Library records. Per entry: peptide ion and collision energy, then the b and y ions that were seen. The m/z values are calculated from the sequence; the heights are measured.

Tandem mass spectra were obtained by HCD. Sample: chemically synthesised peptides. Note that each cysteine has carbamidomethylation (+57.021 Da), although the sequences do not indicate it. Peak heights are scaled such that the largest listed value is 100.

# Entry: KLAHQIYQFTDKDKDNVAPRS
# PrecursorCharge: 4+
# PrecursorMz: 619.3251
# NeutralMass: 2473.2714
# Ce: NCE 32
mz	height %	Ion
106.0499	31	y1
242.1863	12	b2
289.6741	25	b5(2+)
346.2161	31	b6(2+)
359.2037	62	y3
427.7478	25	b7(2+)
430.2408	81	y4
443.7407	12	y8(2+)
449.2284	12	y12(3+)
450.2823	12	b4
491.7771	31	b8(2+)
498.2512	12	y13(3+)
529.3093	19	y5
565.3016	56	y10(2+)
578.3409	25	b5
595.2918	25	y15(3+)
615.8351	25	b10(2+)
622.8151	25	y11(2+)
643.3522	38	y6
673.3389	81	y12(2+)
675.6727	12	y17(3+)
691.4250	31	b6
721.3590	19	y18(3+)
745.0381	19	y19(3+)
746.8732	100	y13(2+)
758.3792	31	y7
810.9025	31	y14(2+)
854.4883	19	b7
886.4741	12	y8
892.4341	56	y15(2+)
1001.5010	19	y9
$$$$

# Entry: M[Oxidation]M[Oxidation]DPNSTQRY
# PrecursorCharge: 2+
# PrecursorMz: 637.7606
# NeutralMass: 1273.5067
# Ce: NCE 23
mz	height %	Ion
295.0781	37	b2
338.1823	15	y2
410.1050	59	b3
433.2118	9	y7(2+)
466.2408	16	y3
547.2237	41	b9(2+)
567.2885	18	y4
621.2007	13	b5
654.3206	20	y5
708.2327	7	b6
809.2804	4	b7
865.4163	100	y7
937.3390	4	b8
980.4432	57	y8
1127.4786	5	y9
$$$$

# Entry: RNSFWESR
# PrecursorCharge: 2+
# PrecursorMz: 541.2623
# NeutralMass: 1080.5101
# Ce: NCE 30
mz	height %	Ion
175.1190	22	y1
262.1510	100	y2
691.3311	22	b5
820.3737	78	b6
925.4163	22	y7
$$$$

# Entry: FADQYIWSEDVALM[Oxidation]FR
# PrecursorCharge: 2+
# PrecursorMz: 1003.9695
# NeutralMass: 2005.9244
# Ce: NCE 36
mz	height %	Ion
175.1190	44	y1
219.1128	100	b2
322.1874	34	y2
334.1397	66	b3
462.1983	53	b4
469.2228	31	y3
582.3068	16	y4
625.2617	53	b5
653.3439	25	y5
738.3457	6	b6
752.4124	41	y6
867.4393	22	y7
996.4819	16	y8
1083.5139	47	y9
1269.5933	69	y10
1382.6772	25	y11
1545.7406	6	y12
$$$$

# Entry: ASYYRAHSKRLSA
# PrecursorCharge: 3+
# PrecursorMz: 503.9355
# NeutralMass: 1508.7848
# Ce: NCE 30
mz	height %	Ion
159.0764	12	b2
331.2032	7	y6(2+)
399.7327	3	y7(2+)
425.2037	6	b7(2+)
446.2722	2	y4
468.7198	3	b8(2+)
513.3018	5	y9(2+)
574.3671	4	y5
594.8334	43	y10(2+)
661.3992	17	y6
667.3598	5	b11(2+)
676.3651	100	y11(2+)
710.8759	9	b12(2+)
719.8811	95	y12(2+)
798.4581	2	y7
849.4002	3	b7
$$$$

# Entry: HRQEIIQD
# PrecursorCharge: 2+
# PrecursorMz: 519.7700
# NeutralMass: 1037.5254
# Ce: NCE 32
mz	height %	Ion
134.0448	8	y1
262.1034	26	y2
276.1379	54	b4(2+)
294.1673	8	b2
332.6799	81	b5(2+)
389.2219	28	b6(2+)
422.2259	1	b3
453.2512	23	b7(2+)
551.2685	57	b4
664.3525	100	b5
777.4366	83	b6
901.4738	5	y7
905.4952	3	b7
$$$$